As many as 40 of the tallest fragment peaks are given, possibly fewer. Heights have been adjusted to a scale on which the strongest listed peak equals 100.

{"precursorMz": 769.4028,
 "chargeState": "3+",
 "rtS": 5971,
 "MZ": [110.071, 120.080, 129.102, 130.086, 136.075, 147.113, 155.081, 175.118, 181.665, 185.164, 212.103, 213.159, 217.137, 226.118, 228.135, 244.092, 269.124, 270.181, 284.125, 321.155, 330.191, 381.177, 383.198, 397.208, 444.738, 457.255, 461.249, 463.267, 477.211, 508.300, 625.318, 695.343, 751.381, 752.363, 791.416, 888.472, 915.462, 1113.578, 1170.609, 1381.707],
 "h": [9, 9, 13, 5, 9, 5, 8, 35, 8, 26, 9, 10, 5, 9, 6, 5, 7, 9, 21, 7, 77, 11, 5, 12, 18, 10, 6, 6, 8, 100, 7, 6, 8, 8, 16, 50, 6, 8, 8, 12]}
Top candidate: VLGATSPGELPNGPQPPADPVHR (strong, 90%)
PTMs: none
Monoisotopic mass: 2305.1815 Da
Precursor error: +2.2 ppm
Intensity explained: 63%
Backbone bonds with an ion: 9 of 22
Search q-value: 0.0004
Residues the ladder does not order: V1-L2, A4-L10, P11-N12, P14-Q15, P17-D19, P20-H22
Fragment ions:
508.30,y4
888.47,y8
175.12,y1
185.16,a2
284.13,internal PGE
444.74,y8^2+
791.42,y7
1381.71,y13
397.21,internal PGEL
381.18,internal PPAD
213.16,b2
226.12,internal PQ
270.18,b3
110.07,immonium H
212.10,internal PN
1170.61,y11
1113.58,y10
155.08,internal PG
269.12,internal PNG

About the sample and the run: The sample analysed here came from Mycobacterium tuberculosis H37Rv. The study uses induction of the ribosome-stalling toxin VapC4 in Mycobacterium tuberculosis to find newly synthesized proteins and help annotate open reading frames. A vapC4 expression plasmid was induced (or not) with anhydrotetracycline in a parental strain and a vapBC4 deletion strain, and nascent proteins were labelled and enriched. Cleaved with trypsin. The data come from Orbitrap Eclipse.